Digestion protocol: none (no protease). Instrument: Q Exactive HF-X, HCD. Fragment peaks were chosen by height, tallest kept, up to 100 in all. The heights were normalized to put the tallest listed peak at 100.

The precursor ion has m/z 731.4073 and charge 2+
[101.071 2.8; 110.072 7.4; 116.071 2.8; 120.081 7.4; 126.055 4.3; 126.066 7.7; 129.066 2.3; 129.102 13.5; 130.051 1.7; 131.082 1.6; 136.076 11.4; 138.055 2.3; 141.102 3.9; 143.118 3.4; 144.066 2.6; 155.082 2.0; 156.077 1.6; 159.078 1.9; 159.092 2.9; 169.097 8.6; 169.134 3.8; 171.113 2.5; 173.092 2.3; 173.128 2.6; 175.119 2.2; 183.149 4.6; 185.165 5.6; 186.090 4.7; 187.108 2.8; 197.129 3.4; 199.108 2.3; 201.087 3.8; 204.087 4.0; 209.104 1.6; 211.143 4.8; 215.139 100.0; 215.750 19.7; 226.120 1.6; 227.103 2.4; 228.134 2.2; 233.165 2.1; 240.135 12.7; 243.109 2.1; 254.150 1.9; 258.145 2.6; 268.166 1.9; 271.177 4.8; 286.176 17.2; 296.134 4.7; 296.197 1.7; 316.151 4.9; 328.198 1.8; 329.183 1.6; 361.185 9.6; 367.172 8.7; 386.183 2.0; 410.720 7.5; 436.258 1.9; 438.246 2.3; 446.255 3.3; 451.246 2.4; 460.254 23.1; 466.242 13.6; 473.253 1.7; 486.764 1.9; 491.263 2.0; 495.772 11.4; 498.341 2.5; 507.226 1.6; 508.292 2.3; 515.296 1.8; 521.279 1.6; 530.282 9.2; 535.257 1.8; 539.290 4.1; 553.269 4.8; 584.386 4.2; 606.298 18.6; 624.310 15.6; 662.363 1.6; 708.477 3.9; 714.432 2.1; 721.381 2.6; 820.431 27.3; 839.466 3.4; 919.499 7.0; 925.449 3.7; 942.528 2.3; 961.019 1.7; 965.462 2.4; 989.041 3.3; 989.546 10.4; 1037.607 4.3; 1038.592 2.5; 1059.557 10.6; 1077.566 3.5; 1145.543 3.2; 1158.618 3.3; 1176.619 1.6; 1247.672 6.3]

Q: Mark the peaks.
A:
215.139 y2
286.176 y3
159.078 b2
296.134 b3
367.172 b4
466.242 b5
553.269 b6
624.310 b7
361.185 b8 2+
820.431 b9
410.720 b9 2+
919.499 b10
460.254 b10 2+
495.772 b11 2+
1077.566 b12
539.290 b12 2+
1247.672 b14
197.129 y2-H2O
268.166 y3-H2O
535.257 b6-H2O
606.298 b7-H2O
451.246 b10-H2O 2+
486.764 b11-H2O 2+
1059.557 b12-H2O
530.282 b12-H2O 2+
1158.618 b13-H2O
131.082 a2
438.246 a5
141.102 internal-AP-CO
143.118 internal-AV-CO
169.097 internal-AP
171.113 internal-AV
187.108 internal-VS
209.104 internal-AH
240.135 internal-AVS-H2O
258.145 internal-AVS
296.197 internal-PVV
329.183 internal-AVSA
110.072 imm(H)

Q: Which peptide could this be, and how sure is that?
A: SAHAVSAPVVASVAPV (99%)

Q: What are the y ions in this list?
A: y2 and y3.

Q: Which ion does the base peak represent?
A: At m/z 215.139: y2, corresponding to the last 2 residues (PV), charge 1+.

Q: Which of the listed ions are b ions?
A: b2, b3, b4, b5, b6, b7, b8, b9, b10, b11, b12 and b14.

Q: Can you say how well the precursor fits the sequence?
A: The error is +0.9 ppm, given a calculated m/z of 731.4066.